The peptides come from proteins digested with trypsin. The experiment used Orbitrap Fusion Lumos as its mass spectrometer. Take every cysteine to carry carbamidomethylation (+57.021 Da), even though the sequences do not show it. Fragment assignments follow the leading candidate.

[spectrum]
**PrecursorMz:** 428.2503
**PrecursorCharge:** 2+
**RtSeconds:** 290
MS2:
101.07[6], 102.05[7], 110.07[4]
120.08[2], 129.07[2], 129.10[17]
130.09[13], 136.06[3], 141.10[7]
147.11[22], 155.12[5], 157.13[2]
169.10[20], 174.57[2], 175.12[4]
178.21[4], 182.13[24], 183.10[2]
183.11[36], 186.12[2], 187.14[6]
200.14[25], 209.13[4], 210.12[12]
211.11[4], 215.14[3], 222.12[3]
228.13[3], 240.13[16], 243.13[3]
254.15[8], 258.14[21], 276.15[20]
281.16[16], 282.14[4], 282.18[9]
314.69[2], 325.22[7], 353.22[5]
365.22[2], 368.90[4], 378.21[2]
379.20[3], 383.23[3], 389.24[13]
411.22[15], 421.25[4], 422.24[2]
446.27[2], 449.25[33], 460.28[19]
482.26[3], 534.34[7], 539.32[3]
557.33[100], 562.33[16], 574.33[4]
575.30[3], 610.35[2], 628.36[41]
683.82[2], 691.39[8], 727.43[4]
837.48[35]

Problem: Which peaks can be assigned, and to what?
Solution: 101.07 is a1, 102.05 is E immonium, 129.10 is y1-H2O, 130.09 is y1-NH3, 141.10 is int(AP-CO), 147.11 is y1, 169.10 is int(AP), 200.14 is a2, 210.12 is b2-H2O, 211.11 is b2-NH3, 215.14 is int(IE-CO), 228.13 is b2, 240.13 is int(APA), 243.13 is int(IE), 258.14 is y2-H2O, 276.15 is y2, 281.16 is b3-H2O, 282.14 is b3-NH3, 282.18 is int(PAI), 314.69 is y6++, 353.22 is int(APAI), 378.21 is b4-H2O, 379.20 is b4-NH3, 389.24 is y3, 411.22 is int(PAIE), 449.25 is b5-H2O, 460.28 is y4, 539.32 is y5-H2O, 557.33 is y5, 562.33 is b6-H2O, 610.35 is y6-H2O, 628.36 is y6, 727.43 is y7

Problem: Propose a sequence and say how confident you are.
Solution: {"QVAPAIEK": "secure, 99%"}

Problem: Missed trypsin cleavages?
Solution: None were missed.

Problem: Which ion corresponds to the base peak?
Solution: The peak at m/z 557.33 is assigned to y5, which represents the last 5 residues (PAIEK), charge 1+.

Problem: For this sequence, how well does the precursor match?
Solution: Taking 428.2504 as the calculated m/z, the error equals -0.1 ppm.

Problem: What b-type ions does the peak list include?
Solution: b2.